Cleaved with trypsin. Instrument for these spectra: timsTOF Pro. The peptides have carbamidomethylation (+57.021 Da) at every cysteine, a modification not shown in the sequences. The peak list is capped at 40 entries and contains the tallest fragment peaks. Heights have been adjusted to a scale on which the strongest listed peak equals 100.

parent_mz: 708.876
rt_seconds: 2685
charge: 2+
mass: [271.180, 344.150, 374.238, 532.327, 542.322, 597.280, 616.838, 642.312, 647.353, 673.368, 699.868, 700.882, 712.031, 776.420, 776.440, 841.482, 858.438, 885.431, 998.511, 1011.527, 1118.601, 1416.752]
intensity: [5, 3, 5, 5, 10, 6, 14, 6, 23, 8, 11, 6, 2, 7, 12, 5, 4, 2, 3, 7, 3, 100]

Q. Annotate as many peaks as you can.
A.
344.150: int. IDD
532.327: y4
642.312: b7
647.353: y5
673.368: y12^2
699.868: precursor-18^2
885.431: b9
998.511: b10
1118.601: y9
1416.752: precursor

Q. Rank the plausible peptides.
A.
#1 AGGIDDLKDLFPR	confident, 99%